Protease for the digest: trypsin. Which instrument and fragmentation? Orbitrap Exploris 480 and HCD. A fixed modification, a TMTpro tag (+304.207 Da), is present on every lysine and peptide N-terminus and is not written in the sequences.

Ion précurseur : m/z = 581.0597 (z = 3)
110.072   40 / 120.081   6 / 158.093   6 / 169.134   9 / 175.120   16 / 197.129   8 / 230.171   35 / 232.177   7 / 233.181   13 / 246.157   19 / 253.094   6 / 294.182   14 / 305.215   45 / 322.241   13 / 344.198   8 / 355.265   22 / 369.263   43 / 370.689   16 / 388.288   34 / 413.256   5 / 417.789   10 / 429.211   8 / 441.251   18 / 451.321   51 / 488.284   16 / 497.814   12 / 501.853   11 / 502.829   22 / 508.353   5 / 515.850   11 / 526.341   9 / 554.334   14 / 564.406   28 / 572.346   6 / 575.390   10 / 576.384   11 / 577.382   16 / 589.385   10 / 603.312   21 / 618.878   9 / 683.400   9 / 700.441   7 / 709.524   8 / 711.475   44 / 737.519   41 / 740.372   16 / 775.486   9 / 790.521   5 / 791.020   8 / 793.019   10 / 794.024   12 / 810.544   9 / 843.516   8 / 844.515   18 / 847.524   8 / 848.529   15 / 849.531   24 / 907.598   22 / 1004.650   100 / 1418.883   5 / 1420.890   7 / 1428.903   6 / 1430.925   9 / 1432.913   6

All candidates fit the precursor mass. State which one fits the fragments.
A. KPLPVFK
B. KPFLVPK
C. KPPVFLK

KPPVFLK, candidate C. b and y ions matched: 7 for A, 7 for B and 12 for C.

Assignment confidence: 99%
Fragment ions: 451.321 = y1, 564.406 = y2, 711.475 = y3, 810.544 = y4, 907.598 = y5, 1004.650 = y6, 502.829 = y6 2+, 737.519 = b1, 369.263 = b1 2+, 417.789 = b2 2+, 515.850 = b4 2+, 589.385 = b5 2+, 709.524 = a1, 294.182 = int PPV, 344.198 = int PVF, 441.251 = int PPVF, 554.334 = int PPVFL, 120.081 = imm F, 305.215 = cleaved tag